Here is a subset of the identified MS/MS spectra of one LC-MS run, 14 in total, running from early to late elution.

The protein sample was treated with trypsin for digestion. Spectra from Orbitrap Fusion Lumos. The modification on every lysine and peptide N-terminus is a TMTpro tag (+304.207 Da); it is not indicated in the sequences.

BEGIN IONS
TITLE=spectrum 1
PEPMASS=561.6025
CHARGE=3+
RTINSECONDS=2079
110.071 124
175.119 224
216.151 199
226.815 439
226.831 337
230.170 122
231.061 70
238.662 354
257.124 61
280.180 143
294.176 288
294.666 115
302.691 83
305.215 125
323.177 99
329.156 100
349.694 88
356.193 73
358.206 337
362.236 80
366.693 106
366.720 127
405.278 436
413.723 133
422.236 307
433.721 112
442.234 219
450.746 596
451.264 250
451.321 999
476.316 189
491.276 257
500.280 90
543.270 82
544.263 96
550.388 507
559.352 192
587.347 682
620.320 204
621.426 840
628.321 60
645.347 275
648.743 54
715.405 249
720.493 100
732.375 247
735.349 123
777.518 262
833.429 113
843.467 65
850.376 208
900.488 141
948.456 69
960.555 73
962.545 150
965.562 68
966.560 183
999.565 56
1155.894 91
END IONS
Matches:
- GEEDDTSGHYLR | near certain
Elemental formula: C64[13C]7H108N18[15N]2O27
Explained intensity: 21%
Order not fixed by the main ion series: Y10-L11
What each peak is: {"110.071": "imm H", "175.119": "y1+", "294.666": "y4++", "305.215": "intact tag", "323.177": "y5++", "362.236": "b1+", "366.693": "y6++", "451.264": "y3+", "491.276": "b2+", "620.320": "b3+", "628.321": "y5-NH3+", "645.347": "y5+", "732.375": "y6+", "735.349": "b4+", "833.429": "y7+", "850.376": "b5+", "948.456": "y8+"}

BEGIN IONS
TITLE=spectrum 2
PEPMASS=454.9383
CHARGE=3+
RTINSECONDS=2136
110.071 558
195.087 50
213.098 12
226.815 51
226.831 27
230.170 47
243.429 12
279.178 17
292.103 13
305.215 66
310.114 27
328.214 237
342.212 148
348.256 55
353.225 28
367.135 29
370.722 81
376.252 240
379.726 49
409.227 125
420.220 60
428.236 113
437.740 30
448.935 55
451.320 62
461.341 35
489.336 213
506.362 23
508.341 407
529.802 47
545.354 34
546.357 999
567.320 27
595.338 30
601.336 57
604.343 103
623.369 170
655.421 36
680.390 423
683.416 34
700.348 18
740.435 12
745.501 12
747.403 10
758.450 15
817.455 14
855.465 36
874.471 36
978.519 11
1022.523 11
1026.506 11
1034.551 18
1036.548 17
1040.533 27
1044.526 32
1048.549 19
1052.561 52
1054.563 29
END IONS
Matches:
- ALGHGDGK | near certain
Elemental formula: C47[13C]14H101N13[15N]4O17
Explained intensity: 78%
Order not fixed by the main ion series: none
What each peak is: {"110.071": "imm H", "195.087": "internal GH", "305.215": "intact tag", "310.114": "internal HGD", "342.212": "b4++", "348.256": "a1+", "367.135": "internal GHGD", "370.722": "b5++", "376.252": "b1+", "409.227": "y5++", "428.236": "b6++", "437.740": "y6++", "448.935": "p-H2O+++", "451.320": "y1+", "461.341": "a2+", "489.336": "b2+", "508.341": "y2+", "546.357": "b3+", "623.369": "y3+", "655.421": "a4+", "680.390": "y4+", "683.416": "b4+", "740.435": "b5+", "817.455": "y5+", "855.465": "b6+", "874.471": "y6+"}

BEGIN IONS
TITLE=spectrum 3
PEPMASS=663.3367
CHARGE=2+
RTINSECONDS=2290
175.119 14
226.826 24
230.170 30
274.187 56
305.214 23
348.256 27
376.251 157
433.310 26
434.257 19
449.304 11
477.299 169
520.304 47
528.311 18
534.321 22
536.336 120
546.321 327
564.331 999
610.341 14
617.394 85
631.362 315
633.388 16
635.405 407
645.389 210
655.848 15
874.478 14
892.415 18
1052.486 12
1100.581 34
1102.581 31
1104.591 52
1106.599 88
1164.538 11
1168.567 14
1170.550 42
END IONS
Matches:
- EPENYDVR | very likely
Elemental formula: C51[13C]7H89N13[15N]2O20
Explained intensity: 4%
Order not fixed by the main ion series: P2-D6
What each peak is: {"175.119": "y1+", "274.187": "y2+", "305.214": "intact tag", "434.257": "b1+", "892.415": "y7+", "1052.486": "b6+"}

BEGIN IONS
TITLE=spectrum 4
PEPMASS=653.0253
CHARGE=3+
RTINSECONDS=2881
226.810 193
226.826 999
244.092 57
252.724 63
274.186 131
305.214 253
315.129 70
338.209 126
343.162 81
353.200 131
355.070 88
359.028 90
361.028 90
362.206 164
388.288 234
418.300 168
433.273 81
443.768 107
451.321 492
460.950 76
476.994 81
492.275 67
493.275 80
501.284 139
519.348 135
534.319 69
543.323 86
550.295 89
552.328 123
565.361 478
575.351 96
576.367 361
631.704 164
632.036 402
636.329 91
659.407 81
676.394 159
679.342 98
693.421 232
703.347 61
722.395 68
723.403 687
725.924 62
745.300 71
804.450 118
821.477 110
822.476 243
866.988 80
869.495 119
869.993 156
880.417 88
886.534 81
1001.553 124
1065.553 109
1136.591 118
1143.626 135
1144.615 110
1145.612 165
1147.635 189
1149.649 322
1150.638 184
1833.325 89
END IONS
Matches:
- LTGM[+15.9949]VQDAQQNK | near certain
Elemental formula: C70[13C]14H143N19[15N]4O27S
Explained intensity: 40%
Order not fixed by the main ion series: Q6-D7
What each peak is: {"305.214": "intact tag", "315.129": "internal QDA", "343.162": "internal VQD", "418.300": "b1+", "451.321": "y1+", "519.348": "b2+", "565.361": "y2+", "576.367": "b3+", "659.407": "b4-CH4SO+", "676.394": "y3-NH3+", "693.421": "y3+", "723.403": "b4+", "804.450": "b5-H2O+", "821.477": "y4+", "822.476": "b5+", "886.534": "b6-CH4SO+", "1001.553": "b7-CH4SO+", "1065.553": "b7+", "1136.591": "b8+"}

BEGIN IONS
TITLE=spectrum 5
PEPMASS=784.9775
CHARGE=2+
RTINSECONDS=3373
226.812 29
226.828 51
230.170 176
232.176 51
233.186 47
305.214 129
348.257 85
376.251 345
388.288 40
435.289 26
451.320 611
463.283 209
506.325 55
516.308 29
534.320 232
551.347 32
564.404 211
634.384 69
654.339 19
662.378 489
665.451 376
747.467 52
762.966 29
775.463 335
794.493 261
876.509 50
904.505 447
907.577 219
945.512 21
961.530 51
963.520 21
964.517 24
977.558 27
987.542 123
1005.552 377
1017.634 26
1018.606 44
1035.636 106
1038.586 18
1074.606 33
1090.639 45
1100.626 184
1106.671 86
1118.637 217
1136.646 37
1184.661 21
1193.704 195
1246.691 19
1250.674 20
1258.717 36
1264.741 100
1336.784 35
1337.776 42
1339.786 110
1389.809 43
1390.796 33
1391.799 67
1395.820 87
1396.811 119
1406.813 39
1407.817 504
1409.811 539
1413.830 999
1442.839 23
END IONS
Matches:
- ASAQLETIK | near certain
Elemental formula: C57[13C]14H123N13[15N]4O21
Explained intensity: 62%
Order not fixed by the main ion series: none
What each peak is: {"305.214": "intact tag", "348.257": "a1+", "376.251": "b1+", "435.289": "a2+", "451.320": "y1+", "463.283": "b2+", "506.325": "a3+", "516.308": "b3-H2O+", "534.320": "b3+", "564.404": "y2+", "634.384": "a4+", "662.378": "b4+", "665.451": "y3+", "747.467": "a5+", "775.463": "b5+", "794.493": "y4+", "876.509": "a6+", "904.505": "b6+", "907.577": "y5+", "977.558": "a7+", "987.542": "b7-H2O+", "1005.552": "b7+", "1017.634": "y6-H2O+", "1018.606": "y6-NH3+", "1035.636": "y6+", "1090.639": "a8+", "1100.626": "b8-H2O+", "1106.671": "y7+", "1118.637": "b8+", "1193.704": "y8+"}

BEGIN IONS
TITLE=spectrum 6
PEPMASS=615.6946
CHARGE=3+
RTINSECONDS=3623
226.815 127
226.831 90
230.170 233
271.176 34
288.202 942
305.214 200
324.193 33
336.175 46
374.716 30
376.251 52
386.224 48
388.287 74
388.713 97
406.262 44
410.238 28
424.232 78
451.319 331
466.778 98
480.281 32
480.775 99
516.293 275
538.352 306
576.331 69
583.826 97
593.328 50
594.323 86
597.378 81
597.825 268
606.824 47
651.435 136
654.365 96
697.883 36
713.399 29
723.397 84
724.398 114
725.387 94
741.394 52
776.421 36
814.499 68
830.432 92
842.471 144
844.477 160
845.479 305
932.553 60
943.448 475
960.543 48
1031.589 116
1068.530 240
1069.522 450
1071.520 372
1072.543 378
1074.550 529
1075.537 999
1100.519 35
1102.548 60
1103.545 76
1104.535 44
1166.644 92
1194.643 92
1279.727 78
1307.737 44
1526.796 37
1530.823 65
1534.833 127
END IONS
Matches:
- ARDEAIAYLSK | near certain
Elemental formula: C70[13C]14H139N17[15N]4O24
Explained intensity: 28%
Order not fixed by the main ion series: R2-D3
What each peak is: {"305.214": "intact tag", "324.193": "b3++", "376.251": "b1+", "388.713": "b4++", "424.232": "b5++", "451.319": "y1+", "480.775": "b6++", "516.293": "b7++", "538.352": "y2+", "597.825": "b8++", "651.435": "y3+", "654.365": "b9++", "697.883": "b10++", "776.421": "b4+", "814.499": "y4+", "830.432": "b5-NH3+", "932.553": "a6+", "960.543": "b6+", "1031.589": "b7+", "1166.644": "a8+", "1194.643": "b8+", "1279.727": "a9+", "1307.737": "b9+"}

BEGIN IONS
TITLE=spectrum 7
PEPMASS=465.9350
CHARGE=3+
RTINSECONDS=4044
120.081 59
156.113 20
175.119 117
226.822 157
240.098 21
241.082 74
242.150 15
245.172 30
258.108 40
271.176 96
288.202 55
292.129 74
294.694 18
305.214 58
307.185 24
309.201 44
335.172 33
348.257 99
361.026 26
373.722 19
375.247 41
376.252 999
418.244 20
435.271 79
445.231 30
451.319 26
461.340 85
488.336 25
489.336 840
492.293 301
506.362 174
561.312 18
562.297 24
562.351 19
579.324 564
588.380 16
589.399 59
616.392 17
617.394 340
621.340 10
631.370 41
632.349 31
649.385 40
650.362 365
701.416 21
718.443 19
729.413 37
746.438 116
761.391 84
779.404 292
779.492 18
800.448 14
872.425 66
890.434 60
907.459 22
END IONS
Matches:
- ALQEASGFIR | near certain
Elemental formula: C56[13C]7H103N15[15N]2O18
Explained intensity: 84%
Order not fixed by the main ion series: none
What each peak is: {"120.081": "imm F", "175.119": "y1+", "240.098": "internal QE-H2O", "242.150": "internal LQ", "258.108": "internal QE", "271.176": "y2-NH3+", "288.202": "y2+", "292.129": "internal SGF", "305.214": "intact tag", "348.257": "a1+", "376.252": "b1+", "418.244": "y3-NH3+", "435.271": "y3+", "445.231": "y8-H2O++", "461.340": "a2+", "489.336": "b2+", "492.293": "y4+", "561.312": "y5-H2O+", "562.297": "y5-NH3+", "579.324": "y5+", "589.399": "a3+", "617.394": "b3+", "632.349": "y6-H2O+", "650.362": "y6+", "718.443": "a4+", "729.413": "b4-NH3+", "746.438": "b4+", "761.391": "y7-H2O+", "779.404": "y7+", "800.448": "b5-NH3+", "890.434": "y8-NH3+", "907.459": "y8+"}

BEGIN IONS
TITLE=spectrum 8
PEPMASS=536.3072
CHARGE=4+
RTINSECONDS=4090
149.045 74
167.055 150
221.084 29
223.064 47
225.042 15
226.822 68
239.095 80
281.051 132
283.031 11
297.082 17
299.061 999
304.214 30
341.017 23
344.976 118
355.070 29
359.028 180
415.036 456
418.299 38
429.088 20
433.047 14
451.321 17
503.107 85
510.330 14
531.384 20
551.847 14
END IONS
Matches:
- LLNDTDM[+15.9949]AIIDKR | very likely
Elemental formula: C80[13C]14H162N20[15N]4O29S
Explained intensity: 4%
Order not fixed by the main ion series: N3-M7, A8-D11, K12-R13
What each peak is: {"304.214": "y2++", "418.299": "b1+", "510.330": "y6++", "531.384": "b2+"}

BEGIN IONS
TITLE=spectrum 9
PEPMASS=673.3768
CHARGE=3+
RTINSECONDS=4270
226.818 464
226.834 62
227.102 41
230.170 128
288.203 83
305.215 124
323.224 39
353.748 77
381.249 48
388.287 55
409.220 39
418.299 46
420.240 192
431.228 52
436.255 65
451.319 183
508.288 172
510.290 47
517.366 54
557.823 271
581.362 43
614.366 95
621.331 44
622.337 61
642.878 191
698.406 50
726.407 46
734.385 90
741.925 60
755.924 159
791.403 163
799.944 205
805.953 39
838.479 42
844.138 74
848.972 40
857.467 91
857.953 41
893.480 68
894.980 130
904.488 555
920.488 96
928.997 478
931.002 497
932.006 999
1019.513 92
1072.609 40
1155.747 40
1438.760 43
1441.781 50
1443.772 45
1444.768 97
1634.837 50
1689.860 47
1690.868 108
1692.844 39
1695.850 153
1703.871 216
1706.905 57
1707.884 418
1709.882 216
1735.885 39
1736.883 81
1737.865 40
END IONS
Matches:
- DFKDLGPEVSFR | near certain
Elemental formula: C80[13C]14H146N18[15N]4O26
Explained intensity: 29%
Order not fixed by the main ion series: P7-E8, F11-R12
What each peak is: {"305.215": "intact tag", "409.220": "y3+", "420.240": "b1+", "508.288": "y4+", "557.823": "b4++", "614.366": "b5++", "642.878": "b6++", "726.407": "y10++", "734.385": "y6+", "755.924": "b8++", "791.403": "y7+", "799.944": "y11++", "848.972": "b10++", "904.488": "y8+", "1019.513": "y9+"}

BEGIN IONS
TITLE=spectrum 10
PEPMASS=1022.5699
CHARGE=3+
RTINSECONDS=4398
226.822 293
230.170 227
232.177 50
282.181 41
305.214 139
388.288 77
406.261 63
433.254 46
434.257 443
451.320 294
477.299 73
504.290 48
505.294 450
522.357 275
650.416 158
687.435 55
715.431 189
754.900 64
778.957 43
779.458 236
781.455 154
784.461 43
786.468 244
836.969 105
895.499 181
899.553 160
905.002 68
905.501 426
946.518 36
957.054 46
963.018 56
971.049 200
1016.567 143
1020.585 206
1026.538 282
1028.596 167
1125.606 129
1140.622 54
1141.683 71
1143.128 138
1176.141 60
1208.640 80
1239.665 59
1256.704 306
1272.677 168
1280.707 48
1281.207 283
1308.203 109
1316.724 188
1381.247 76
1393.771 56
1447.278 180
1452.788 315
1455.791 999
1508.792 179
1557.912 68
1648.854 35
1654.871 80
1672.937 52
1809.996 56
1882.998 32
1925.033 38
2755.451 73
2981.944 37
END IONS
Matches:
- EAPLAIELDHDKVMNMQAK | near certain
Elemental formula: C116[13C]21H228N28[15N]6O39S2
Explained intensity: 71%
Order not fixed by the main ion series: P3-L4
What each peak is: {"282.181": "internal APL", "305.214": "intact tag", "406.261": "a1+", "434.257": "b1+", "451.320": "y1+", "477.299": "a2+", "505.294": "b2+", "522.357": "y2+", "650.416": "y3+", "687.435": "a4+", "715.431": "b4+", "754.900": "b11++", "779.458": "y8++", "781.455": "y4+", "784.461": "internal HDKV", "786.468": "b5+", "836.969": "y9++", "895.499": "y5+", "899.553": "b6+", "905.501": "y10++", "963.018": "y11++", "971.049": "b12++", "1016.567": "p-H2O+++", "1020.585": "b13++", "1026.538": "y6+", "1028.596": "b7+", "1125.606": "y7+", "1140.622": "y14++", "1141.683": "b8+", "1143.128": "b15++", "1176.141": "y15++", "1208.640": "b16++", "1256.704": "b9+", "1272.677": "b17++", "1281.207": "y17++", "1308.203": "b18++", "1316.724": "y18++", "1393.771": "b10+", "1508.792": "b11+", "1557.912": "y8+", "1672.937": "y9+", "1809.996": "y10+", "1925.033": "y11+"}

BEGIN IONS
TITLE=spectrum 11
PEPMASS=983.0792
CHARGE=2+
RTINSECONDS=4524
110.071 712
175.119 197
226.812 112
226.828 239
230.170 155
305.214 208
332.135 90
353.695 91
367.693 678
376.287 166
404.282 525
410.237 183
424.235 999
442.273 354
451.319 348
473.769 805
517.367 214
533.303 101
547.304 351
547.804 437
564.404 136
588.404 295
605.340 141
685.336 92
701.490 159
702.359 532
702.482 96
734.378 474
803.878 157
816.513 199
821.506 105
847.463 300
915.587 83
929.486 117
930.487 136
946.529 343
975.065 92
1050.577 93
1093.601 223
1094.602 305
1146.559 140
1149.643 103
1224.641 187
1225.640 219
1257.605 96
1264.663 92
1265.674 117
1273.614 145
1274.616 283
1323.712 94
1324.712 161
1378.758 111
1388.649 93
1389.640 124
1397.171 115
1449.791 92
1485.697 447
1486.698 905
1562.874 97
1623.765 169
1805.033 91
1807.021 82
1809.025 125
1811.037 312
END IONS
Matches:
- VIAIDVNDEQLK | near certain
Elemental formula: C75[13C]14H151N17[15N]4O27
Explained intensity: 18%
Order not fixed by the main ion series: N7-D8, E9-Q10
What each peak is: {"305.214": "intact tag", "376.287": "a1+", "404.282": "b1+", "451.319": "y1+", "517.367": "b2+", "564.404": "y2+", "588.404": "b3+", "701.490": "b4+", "816.513": "b5+", "821.506": "y4+", "915.587": "b6+", "1050.577": "y6+", "1149.643": "y7+", "1264.663": "y8+", "1265.674": "y8+ isotope"}
Likely interfering peptide: HYEIVFMVHPDQSEQVPGMIER [z=3] - y1+ 175.119, b2+ 605.340, y6+ 702.359, b3+ 734.378, b4+ 847.463, y8+ 929.486, b5+ 946.529, b6+ 1093.601, b7+ 1224.641, y11+ 1273.614, b8+ 1323.712, y12+ 1388.649, y13+ 1485.697

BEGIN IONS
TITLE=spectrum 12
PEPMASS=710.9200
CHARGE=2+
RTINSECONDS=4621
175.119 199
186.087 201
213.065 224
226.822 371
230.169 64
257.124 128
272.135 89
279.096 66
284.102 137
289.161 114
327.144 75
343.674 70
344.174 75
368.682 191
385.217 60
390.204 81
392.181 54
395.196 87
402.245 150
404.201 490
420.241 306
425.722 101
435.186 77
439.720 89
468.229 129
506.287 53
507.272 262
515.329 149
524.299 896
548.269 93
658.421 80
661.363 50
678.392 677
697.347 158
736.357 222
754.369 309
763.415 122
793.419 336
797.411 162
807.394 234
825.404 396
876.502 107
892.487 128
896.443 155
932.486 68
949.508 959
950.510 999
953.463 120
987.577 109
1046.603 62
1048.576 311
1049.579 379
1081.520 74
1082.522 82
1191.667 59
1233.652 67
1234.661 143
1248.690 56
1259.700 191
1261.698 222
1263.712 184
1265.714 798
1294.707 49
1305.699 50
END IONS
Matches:
- ELSELIGVTR | very likely
Elemental formula: C56[13C]7H110N14[15N]2O20
Explained intensity: 5%
Order not fixed by the main ion series: L2-E4, I6-G7, V8-T9
What each peak is: {"175.119": "y1+", "658.421": "y6+", "763.415": "b4+", "876.502": "b5+", "987.577": "y9+", "1046.603": "b7+"}

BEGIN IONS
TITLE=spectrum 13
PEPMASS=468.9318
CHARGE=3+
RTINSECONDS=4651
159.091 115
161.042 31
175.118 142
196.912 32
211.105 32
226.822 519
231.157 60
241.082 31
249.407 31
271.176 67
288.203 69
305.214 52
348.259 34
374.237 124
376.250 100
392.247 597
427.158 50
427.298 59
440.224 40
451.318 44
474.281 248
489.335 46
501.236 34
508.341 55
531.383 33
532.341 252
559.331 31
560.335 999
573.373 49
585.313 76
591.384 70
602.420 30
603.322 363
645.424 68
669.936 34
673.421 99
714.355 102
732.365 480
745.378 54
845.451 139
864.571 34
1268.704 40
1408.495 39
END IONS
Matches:
- SPAIEEWLR | near certain
Elemental formula: C58[13C]7H102N14[15N]2O18
Explained intensity: 69%
Order not fixed by the main ion series: P2-A3
What each peak is: {"159.091": "imm W", "175.118": "y1+", "271.176": "y2-NH3+", "288.203": "y2+", "305.214": "intact tag", "392.247": "b1+", "474.281": "y3+", "532.341": "a3+", "560.335": "b3+", "585.313": "y4-H2O+", "603.322": "y4+", "645.424": "a4+", "673.421": "b4+", "714.355": "y5-H2O+", "732.365": "y5+", "845.451": "y6+"}

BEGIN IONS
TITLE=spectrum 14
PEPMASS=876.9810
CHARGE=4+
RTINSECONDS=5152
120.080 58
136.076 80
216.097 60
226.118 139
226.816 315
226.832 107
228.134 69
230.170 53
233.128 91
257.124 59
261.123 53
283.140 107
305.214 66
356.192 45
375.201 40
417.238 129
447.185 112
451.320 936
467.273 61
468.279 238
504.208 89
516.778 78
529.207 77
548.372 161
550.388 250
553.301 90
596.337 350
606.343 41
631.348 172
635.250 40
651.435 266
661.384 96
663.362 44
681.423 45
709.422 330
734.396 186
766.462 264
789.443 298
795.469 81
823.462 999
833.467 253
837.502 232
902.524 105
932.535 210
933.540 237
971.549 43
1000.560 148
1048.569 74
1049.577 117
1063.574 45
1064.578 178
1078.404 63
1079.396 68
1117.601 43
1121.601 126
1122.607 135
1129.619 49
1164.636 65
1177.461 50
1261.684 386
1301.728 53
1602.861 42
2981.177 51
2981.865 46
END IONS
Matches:
- IQDAGLSQISVTNSAINNLPPDVDLVITHR | very likely
Elemental formula: C146[13C]7H255N41[15N]2O50
Explained intensity: 19%
Order not fixed by the main ion series: I1-D3, A4-G5, S7-T12, N13-S14, A15-I16, N17-L19, P21-R30
What each peak is: {"305.214": "intact tag", "596.337": "y16+++", "631.348": "y11++", "661.384": "b3+", "663.362": "y18+++", "789.443": "b5+", "902.524": "b6+", "971.549": "b7-H2O+", "1049.577": "y9-H2O+", "1164.636": "y10+", "1261.684": "y11+", "1602.861": "y14+"}
Likely interfering peptide: YQLNPQGMDTSNMDVFVQQYADTVK [z=4] - y1+ 451.320, y2+ 550.388, y3+ 651.435, b3+ 709.422, y4+ 766.462, b4+ 823.462, y5+ 837.502, y6+ 1000.560, b6+ 1048.569